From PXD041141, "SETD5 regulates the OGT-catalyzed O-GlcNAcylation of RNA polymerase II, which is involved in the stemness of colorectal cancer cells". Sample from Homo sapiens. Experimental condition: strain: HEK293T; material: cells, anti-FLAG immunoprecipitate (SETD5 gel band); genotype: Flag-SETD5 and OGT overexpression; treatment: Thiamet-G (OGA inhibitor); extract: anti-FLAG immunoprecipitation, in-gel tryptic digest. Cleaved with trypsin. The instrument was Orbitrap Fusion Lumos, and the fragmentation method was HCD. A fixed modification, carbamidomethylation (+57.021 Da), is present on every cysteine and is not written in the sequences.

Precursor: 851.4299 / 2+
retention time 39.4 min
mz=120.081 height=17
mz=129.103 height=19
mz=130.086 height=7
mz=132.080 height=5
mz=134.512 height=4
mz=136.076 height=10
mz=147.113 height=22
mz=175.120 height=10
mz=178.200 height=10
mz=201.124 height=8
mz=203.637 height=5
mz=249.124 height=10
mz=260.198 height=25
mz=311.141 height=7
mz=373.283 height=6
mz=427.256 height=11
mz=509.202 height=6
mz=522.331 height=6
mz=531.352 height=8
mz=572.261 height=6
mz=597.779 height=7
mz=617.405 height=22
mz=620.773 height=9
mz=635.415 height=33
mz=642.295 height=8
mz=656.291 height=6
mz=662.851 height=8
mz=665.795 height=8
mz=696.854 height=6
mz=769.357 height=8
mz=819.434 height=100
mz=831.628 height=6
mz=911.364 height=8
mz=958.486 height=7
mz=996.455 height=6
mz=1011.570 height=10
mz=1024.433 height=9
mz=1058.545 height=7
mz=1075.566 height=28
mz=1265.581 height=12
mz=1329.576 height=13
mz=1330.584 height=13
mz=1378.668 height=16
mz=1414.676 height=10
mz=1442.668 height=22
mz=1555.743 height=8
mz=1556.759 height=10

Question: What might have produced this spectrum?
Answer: TFEDRM(ox)DLFSALIK
Conf.: very strong
Other candidates: none close

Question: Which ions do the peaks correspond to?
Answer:
- p-CH4SO^2+, 819.434
- y2, 260.198
- b12, 1442.668
- y1, 147.113
- y1-H2O, 129.103
- immonium F, 120.081
- b12-CH4SO, 1378.668
- b11 iso1, 1330.584
- b11, 1329.576
- b11-CH4SO, 1265.581
- b13 iso1, 1556.759
- b2, 249.124
- a12, 1414.676
- b10-H2O^2+, 620.773
- b8, 1024.433
- b13, 1555.743
- y5, 531.352
- b7, 911.364
- y11^2+, 662.851
- y1-NH3, 130.086
- a8, 996.455
- b11-H2O^2+, 656.291
- y3, 373.283

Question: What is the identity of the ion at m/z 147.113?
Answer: The signal at m/z 147.113 is annotated y1: the last residue (K), charge 1+.

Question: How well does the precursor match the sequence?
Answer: The theoretical value, m/z 851.4295, yields a relative error of +0.5 ppm.